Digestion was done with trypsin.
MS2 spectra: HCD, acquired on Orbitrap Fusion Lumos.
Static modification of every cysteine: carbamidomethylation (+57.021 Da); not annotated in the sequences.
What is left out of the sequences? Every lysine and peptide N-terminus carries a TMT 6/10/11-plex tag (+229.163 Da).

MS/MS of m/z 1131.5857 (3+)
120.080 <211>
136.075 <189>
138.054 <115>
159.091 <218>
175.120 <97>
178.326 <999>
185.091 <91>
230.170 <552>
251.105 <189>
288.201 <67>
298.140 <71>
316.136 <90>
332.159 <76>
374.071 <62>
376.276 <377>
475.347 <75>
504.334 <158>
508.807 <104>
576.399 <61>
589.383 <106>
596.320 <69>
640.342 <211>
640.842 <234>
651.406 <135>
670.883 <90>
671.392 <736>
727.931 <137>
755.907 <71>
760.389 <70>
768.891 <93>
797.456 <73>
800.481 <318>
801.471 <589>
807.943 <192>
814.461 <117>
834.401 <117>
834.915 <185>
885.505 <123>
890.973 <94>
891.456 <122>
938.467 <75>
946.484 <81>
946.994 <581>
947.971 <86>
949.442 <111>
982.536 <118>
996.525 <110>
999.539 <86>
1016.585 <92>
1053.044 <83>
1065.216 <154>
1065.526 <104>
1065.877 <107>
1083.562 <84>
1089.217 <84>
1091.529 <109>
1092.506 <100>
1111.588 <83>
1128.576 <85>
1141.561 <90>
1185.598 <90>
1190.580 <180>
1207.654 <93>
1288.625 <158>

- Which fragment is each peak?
  376.276	y1 +K
504.334	y2 +Q
651.406	y3 +F
814.461	y4 +Y
885.505	y5 +A
999.539	y6 +N
1128.576	y7 +E
1288.625	y8 +C
508.807	b5++
671.392	b8++ +PLD
727.931	b9++ +I
807.943	b10++ +C
946.994	b12++ +YD
996.525	b13++ +V
982.536	y6-NH3
938.467	b12-NH3++
120.080	immonium F
136.075	immonium Y
230.170	tag ion

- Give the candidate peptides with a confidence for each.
  DKLSNPLDICYDVLCENAYFQK (confidence 99%)

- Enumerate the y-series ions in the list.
  y1, y2, y3, y4, y5, y6, y7 and y8.

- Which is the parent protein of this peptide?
  WD repeat-containing protein 11 (WDR11, Q9BZH6), residues 957 to 978.